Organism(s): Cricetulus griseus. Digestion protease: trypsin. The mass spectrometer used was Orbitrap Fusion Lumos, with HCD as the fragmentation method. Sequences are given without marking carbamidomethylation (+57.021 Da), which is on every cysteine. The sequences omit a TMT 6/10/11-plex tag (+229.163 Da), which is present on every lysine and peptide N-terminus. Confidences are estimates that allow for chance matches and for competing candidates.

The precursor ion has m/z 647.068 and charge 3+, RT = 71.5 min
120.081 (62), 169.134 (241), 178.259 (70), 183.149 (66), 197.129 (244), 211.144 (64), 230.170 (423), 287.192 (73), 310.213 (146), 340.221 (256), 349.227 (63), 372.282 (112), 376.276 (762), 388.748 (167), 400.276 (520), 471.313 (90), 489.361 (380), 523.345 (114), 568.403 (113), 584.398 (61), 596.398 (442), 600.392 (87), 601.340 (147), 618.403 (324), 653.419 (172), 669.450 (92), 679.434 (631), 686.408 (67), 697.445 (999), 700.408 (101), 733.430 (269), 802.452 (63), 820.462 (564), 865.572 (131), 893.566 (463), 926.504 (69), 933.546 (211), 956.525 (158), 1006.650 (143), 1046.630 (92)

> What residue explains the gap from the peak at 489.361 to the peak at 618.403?
Spacing 129.042 -> glutamate (E), residue mass 129.043.

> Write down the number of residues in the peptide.
It contains 14 residues.

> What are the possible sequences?
1) GLPVTPVLLSDELK | very high

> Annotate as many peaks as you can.
376.276  y1 +K
489.361  y2 +L
618.403  y3 +E
733.430  y4 +D
820.462  y5 +S
933.546  y6 +L
1046.630  y7 +L
287.192  b1 +G
400.276  b2 +L
596.398  b4 +PV
697.445  b5 +T
893.566  b7 +PV
1006.650  b8 +L
600.392  y3-H2O
802.452  y5-H2O
679.434  b5-H2O
372.282  a2
568.403  a4
669.450  a5
865.572  a7
169.134  internal-PV-CO
183.149  internal-LP-CO
197.129  internal-PV
211.144  internal-LP
310.213  internal-LPV
230.170  cleaved tag

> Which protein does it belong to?
Diphosphomevalonate decarboxylase (Mvd, G3GRT8), residues 343 to 356.